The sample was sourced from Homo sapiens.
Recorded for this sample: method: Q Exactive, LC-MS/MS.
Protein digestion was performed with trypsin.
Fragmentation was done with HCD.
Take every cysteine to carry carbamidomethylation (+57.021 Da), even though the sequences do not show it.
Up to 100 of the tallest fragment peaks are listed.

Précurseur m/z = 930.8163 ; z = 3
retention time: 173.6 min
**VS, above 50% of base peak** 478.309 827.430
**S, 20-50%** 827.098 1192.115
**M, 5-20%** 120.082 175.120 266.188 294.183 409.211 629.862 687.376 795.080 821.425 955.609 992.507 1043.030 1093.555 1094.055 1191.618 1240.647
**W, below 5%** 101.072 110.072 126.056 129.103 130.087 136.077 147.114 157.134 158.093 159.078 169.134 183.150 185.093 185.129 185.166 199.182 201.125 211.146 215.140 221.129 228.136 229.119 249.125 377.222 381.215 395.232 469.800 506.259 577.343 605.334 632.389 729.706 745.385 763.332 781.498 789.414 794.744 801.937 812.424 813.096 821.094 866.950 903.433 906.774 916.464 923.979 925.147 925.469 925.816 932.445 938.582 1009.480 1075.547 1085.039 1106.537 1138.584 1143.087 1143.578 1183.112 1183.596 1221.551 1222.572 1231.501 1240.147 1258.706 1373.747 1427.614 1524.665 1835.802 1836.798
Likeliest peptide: (pyro)-QSLPPVTTHNMIDDSTDPILSTIRR
Certainty: very high, 99%
Modified residues: cyclisation to pyroglutamate on the N-terminus; Theoretical neutral mass: 2789.4018 Da; Precursor mass error: +9.1 ppm; Intensity explained: 75%; Cleavages seen: 13 of 24; Protein's organism: Homo sapiens; Observed mass: 2789.427 Da; Residues the ladder does not order: Q1-L3, M11-D13, S15-D17, P18-L20, S21-R24
Fragment annotation: 101.072 = imm. Q, 110.072 = imm. H, 158.093 = y1-NH3+, 175.120 = y1+, 294.183 = PPV internal, 381.215 = a4+, 395.232 = SLPP internal, 409.211 = b4+, 469.800 = y8-NH3++, 478.309 = y8++, 506.259 = b5+, 577.343 = y10-H2O++, 605.334 = b6+, 629.862 = y11++, 632.389 = y5+, 687.376 = y12++, 789.414 = b8-H2O+, 827.098 = y22+++, 827.430 = y22+++ iso1, 866.950 = y15++, 923.979 = y16++, 925.147 = p-NH3+++, 938.582 = y8-NH3+, 955.609 = y8+, 992.507 = y17++, 1043.030 = y18++, 1085.039 = y19-NH3++, 1093.555 = y19++, 1094.055 = y19++ iso1, 1143.087 = y20++, 1183.112 = y21-NH3++, 1191.618 = y21++, 1192.115 = y21++ iso1, 1240.147 = y22++, 1240.647 = y22++ iso1, 1258.706 = y11+, 1373.747 = y12+, 1835.802 = b17+, 1836.798 = b17+ iso1